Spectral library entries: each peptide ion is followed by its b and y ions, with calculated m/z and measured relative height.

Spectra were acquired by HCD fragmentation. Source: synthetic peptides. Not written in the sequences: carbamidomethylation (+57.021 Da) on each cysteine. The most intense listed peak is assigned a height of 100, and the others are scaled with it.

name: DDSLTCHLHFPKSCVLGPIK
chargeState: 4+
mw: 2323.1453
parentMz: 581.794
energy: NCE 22
x: [147.113,231.061,318.093,414.271,431.177,527.355,544.973,549.821,598.316,623.355,631.999,656.642,669.694,688.992,691.884,698.704,726.340,737.047,947.495,984.459]
I: [7,37,12,2,2,2,4,4,15,6,68,2,36,2,2,100,2,7,2,2]
annotation: ["y1","b2","b3","y4","b4","y5","y14(3+)","y10(2+)","y15(3+)","y11(2+)","y16(3+)","b17(3+)","y17(3+)","b18(3+)","y12(2+)","y18(3+)","b12(2+)","y19(3+)","y16(2+)","b17(2+)"]

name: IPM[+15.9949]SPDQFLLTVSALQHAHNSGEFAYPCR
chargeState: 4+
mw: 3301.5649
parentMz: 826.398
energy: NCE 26
x: [211.144,358.180,432.202,445.212,595.266,596.274,648.964,666.303,669.288,681.987,704.807,715.669,739.709,753.364,773.336,785.350,813.371,830.741,837.366,879.764,893.908,903.443,929.426,932.418,942.414,953.461,957.797,972.942,983.509,999.435,1022.476,1045.502,1073.000,1086.467,1129.542,1158.586,1200.510,1259.618,1259.634,1337.569]
I: [3,2,20,3,13,4,3,17,4,8,7,12,3,9,17,19,17,16,17,8,26,9,28,39,3,4,2,100,8,4,36,34,63,6,40,7,3,4,4,3]
annotation: ["b2","b3","y3","b4","y4","y15(3+)","y17(3+)","y5","y11(2+)","y18(3+)","y12(2+)","y19(3+)","b20(3+)","y20(3+)","y13(2+)","b7","y6","b23(3+)","y14(2+)","b24(3+)","y15(2+)","b25(3+)","y16(2+)","b8","y7","y25(3+)","b26(3+)","y17(2+)","b18(2+)","y8","y18(2+)","b9","y19(2+)","y9","y20(2+)","b10","y10","y22(2+)","b11","y11"]

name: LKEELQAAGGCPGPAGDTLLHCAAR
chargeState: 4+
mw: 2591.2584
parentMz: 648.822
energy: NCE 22
x: [175.119,242.186,371.211,406.729,427.884,442.248,470.759,471.253,477.224,479.242,499.269,532.585,557.277,570.600,579.285,592.796,594.279,613.356,617.958,641.322,656.322,660.644,669.833,698.339,718.359,727.367,741.414,784.367,798.375,812.451,855.396,883.488,890.914,926.433,941.499,997.531,1157.562]
I: [2,1,1,4,4,4,2,2,1,57,2,6,4,3,18,2,5,3,5,20,4,2,10,1,100,2,3,4,4,4,10,5,3,2,2,4,11]
annotation: ["y1","b2","b6(2+)","b7(2+)","y12(3+)","b8(2+)","b9(2+)","y8(2+)","y4","y14(3+)","b10(2+)","y15(3+)","y10(2+)","y17(3+)","b11(2+)","y11(2+)","y18(3+)","b5","y19(3+)","y12(2+)","b13(2+)","y20(3+)","y13(2+)","y21(3+)","y14(2+)","y6","b6","y23(3+)","y15(2+)","b7","y17(2+)","b8","y18(2+)","y19(2+)","y8","b10","b11"]

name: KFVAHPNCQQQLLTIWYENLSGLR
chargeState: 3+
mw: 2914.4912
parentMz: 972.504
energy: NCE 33
x: [175.119,345.224,375.239,432.257,446.276,541.764,545.341,583.335,605.793,659.383,669.822,726.364,782.906,788.426,789.438,794.431,833.430,951.489,954.461,1082.520,1137.569,1210.579,1250.653,1338.637,1351.700,1451.721,1464.785,1577.869]
I: [14,9,5,10,8,8,5,37,20,17,45,40,13,29,19,7,7,67,5,10,100,9,34,8,57,4,26,8]
annotation: ["y1","y3","b3","y4","b4","b9(2+)","y5","b5","b10(2+)","y6","b11(2+)","b12(2+)","b13(2+)","y7","y13(2+)","b7","b14(2+)","y8","b8","b9","y9","b10","y10","b11","y11","b12","y12","y13"]

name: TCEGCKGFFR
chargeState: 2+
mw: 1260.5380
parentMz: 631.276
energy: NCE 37
x: [175.119,262.086,322.187,436.216,469.256,500.737,526.277,580.752,654.372,814.403,871.424,1000.467,1160.498]
I: [66,45,10,9,10,5,70,24,28,16,100,80,9]
annotation: ["y1","b2","y2","y7(2+)","y3","y8(2+)","y4","y9(2+)","y5","y6","y7","y8","y9"]

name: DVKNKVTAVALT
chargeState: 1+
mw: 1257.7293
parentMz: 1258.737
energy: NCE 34
x: [215.103,343.198,457.241,585.336,684.404,785.452,802.503,856.489,916.546,955.557,1026.594,1044.641,1139.678,1143.710]
I: [6,31,53,58,100,32,9,69,4,100,55,4,50,2]
annotation: ["b2","b3","b4","b5","b6","b7","y8","b8","y9","b9","b10","y10","b11","y11"]

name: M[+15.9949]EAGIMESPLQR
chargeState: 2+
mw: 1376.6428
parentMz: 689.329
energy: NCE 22
x: [175.119,277.085,303.178,348.122,405.144,416.262,430.718,487.260,513.314,518.228,551.290,600.346,649.268,729.389,778.311,860.429,865.343,973.514,1030.535,1075.480,1101.572,1203.538,1230.615]
I: [8,39,3,39,20,1,1,1,27,43,4,42,15,41,14,100,10,14,53,1,36,4,2]
annotation: ["y1","b2","y2","b3","b4","y3","y7(2+)","y8(2+)","y4","b5","y10(2+)","y5","b6","y6","b7","y7","b8","y8","y9","b10","y10","b11","y11"]

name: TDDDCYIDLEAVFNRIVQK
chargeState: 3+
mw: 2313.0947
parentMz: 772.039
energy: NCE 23
x: [147.113,217.082,275.171,332.109,374.240,447.136,452.772,502.306,537.825,602.346,607.166,658.888,716.401,770.230,772.943,854.475,883.314,904.536,934.490,992.004,998.341,1049.517,1107.031]
I: [2,49,2,16,1,14,1,1,3,2,8,5,26,6,44,51,3,1,36,30,1,100,15]
annotation: ["y1","b2","y2","b3","y3","b4","y7(2+)","y8(2+)","y9(2+)","y10(2+)","b5","y11(2+)","y12(2+)","b6","y13(2+)","y14(2+)","b7","y7","y15(2+)","y16(2+)","b8","y17(2+)","y18(2+)"]